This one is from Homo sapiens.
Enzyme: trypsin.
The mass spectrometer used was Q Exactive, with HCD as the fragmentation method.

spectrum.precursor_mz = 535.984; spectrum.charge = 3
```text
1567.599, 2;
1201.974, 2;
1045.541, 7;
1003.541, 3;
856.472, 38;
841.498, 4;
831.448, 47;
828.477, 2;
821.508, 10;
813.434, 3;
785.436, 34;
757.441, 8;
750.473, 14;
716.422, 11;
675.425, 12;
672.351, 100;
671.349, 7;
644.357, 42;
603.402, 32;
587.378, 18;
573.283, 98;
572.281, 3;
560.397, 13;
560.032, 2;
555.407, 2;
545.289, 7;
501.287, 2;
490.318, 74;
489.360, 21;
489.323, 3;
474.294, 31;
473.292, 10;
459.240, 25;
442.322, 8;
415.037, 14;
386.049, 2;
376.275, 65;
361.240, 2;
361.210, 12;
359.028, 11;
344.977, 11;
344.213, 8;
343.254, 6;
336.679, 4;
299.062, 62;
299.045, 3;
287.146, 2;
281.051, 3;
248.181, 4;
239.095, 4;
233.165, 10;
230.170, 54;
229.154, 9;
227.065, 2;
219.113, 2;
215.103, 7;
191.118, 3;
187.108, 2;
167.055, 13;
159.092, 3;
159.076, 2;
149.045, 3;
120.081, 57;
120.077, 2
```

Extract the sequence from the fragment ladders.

The precursor ion at m/z 535.984 carries charge 3+, so its neutral mass is 1604.930 Da.

Here is the y series, read from the C-terminus and starting from water plus a proton (19.018):
y1 376.275: +357.257 = K(+229.16)
y2 490.318: +114.043 = N
y3 603.402: +113.084 = L/I
y4 750.473: +147.071 = F
y5 821.508: +71.035 = A
Final y -> MH+: 784.43 = a gap of unknown composition

b ions read from the N-terminal end; the starting point is a proton (1.007):
b1 344.213: +343.206 = N with the terminal +229.16
b2 459.240: +115.027 = D
b3 573.283: +114.043 = N
b4 672.351: +99.068 = V
b5 785.436: +113.085 = L/I
b6 856.472: +71.036 = A
b7 1003.541: +147.069 = F
Last b -> MH+ - H2O (whole peptide): 584.39 = a gap of unknown composition

The spectrum is assigned to (tmt)-NDNVLAFLNK(tmt), calculated mass 1604.929 Da. The ladders do not distinguish L from I.

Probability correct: 99%
Marked peaks: imm. F (120.081), internal AF-CO (191.118), internal AF (219.113), intact tag (230.170), b1+ (344.213), y1+ (376.275), b2+ (459.240), y2-NH3+ (473.292), y2+ (490.318), a3+ (545.289), b3+ (573.283), y3+ (603.402), a4+ (644.357), b4+ (672.351), y4+ (750.473), a5+ (757.441), b5+ (785.436), y5+ (821.508), a6+ (828.477), b6+ (856.472), b7+ (1003.541)